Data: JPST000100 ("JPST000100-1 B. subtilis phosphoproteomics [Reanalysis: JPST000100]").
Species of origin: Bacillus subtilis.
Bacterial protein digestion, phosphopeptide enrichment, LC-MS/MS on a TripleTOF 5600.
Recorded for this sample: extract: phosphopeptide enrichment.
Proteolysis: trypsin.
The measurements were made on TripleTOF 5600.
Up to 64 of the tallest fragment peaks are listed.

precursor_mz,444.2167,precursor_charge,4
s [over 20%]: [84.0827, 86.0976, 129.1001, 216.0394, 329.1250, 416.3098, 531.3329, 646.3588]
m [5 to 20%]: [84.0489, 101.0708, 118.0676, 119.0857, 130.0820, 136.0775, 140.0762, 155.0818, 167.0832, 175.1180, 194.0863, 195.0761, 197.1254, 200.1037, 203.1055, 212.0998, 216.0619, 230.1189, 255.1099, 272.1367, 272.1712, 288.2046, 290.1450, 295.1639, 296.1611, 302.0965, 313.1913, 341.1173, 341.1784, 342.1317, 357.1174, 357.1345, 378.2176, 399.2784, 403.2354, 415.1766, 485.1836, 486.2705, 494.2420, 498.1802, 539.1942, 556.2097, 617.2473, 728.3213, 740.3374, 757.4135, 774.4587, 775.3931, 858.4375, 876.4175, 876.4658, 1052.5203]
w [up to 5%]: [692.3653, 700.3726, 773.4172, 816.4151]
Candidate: Y[Phospho]IQAITQTEDDRIK (confidence 90%)
Modifications: phosphorylation on Y1; Calculated monoisotopic mass: 1772.8346 Da; Matched intensity: 45%; Bond coverage: 6 of 13; Species: Bacillus subtilis; Order taken from the database: Y1-I2, I5-T8, D11-K14
What each peak is:
- Imm-L/I, 86.10
- Imm-Q, 101.07
- Imm-Y, 136.08
- internal QA, 200.10
- a1, 216.04
- internal DR, 272.14
- a2, 329.13
- b2, 357.12
- y3-NH3, 399.28
- b3, 485.18
- y8-NH3^2, 494.24
- y4, 531.33
- b4-NH3, 539.19
- b4, 556.21
- y5, 646.36
- y12-H2O^2, 700.37
- y6, 775.39
- y7-H2O, 858.44